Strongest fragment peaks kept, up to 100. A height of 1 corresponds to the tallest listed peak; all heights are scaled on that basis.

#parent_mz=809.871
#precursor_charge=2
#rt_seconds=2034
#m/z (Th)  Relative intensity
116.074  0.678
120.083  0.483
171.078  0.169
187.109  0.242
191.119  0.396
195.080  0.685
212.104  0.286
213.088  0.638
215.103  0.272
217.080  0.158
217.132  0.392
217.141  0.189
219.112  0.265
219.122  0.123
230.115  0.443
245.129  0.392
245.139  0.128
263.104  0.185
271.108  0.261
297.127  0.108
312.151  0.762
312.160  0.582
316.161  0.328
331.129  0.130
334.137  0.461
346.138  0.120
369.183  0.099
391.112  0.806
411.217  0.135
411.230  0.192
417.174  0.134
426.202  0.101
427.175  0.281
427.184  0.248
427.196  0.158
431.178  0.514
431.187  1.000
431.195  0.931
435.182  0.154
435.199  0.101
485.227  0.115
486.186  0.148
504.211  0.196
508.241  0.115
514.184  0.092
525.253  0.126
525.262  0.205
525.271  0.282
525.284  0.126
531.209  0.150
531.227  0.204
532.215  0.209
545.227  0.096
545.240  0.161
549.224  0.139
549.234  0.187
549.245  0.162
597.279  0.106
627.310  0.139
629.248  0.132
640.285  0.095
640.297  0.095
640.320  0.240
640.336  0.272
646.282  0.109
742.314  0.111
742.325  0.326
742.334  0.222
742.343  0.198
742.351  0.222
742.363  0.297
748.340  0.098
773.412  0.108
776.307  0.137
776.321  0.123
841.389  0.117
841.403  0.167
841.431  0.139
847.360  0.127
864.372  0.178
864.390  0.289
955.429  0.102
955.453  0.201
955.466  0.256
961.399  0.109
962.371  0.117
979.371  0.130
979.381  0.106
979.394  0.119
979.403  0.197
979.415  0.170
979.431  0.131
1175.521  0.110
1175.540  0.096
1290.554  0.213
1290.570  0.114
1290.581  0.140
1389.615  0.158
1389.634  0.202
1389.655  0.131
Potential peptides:
1. AFDTNPFADPVDVNP: very strong
Formula: C73H103N17O25
Monoisotopic mass: 1617.7311 Da
Measured neutral mass: 1617.727 Da
Residues whose order the peaks leave open: A1-F2, F7-A8, P10-V11, N14-P15
What each peak is:
- Imm-F, 120.083
- a2, 191.119
- y2-H2O, 212.104
- y2-NH3, 213.088
- b2, 219.112
- y2, 230.115
- y3-NH3, 312.151
- b3, 334.137
- b4-H2O, 417.174
- y4-H2O, 426.202
- y4-NH3, 427.184
- internal PFAD, 431.195
- b4, 435.182
- y5-H2O, 525.271
- b5-H2O, 531.227
- b5, 549.234
- internal PFADPV, 627.310
- b6-NH3, 629.248
- y6, 640.336
- b6, 646.282
- b7-NH3, 776.321
- b8-NH3, 847.360
- b8, 864.390
- y9-H2O, 955.453
- b9-H2O, 961.399
- b9-NH3, 962.371
- b9, 979.415
- b11, 1175.540
- b12, 1290.570
- b13, 1389.634

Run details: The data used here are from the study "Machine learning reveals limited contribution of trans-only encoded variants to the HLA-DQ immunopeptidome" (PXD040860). Species: Homo sapiens. Experimental condition: run type: fraction series; strain: IHW09084; material: HLA-homozygous B lymphoblastoid cells; medium: RPMI with 15% fetal bovine serum and sodium pyruvate; extract: HLA-DQ-bound peptides (SPVL3 antibody affinity eluate); fraction: RP-HPLC fraction 24. Protease: none. MS/MS acquired on TripleTOF 5600.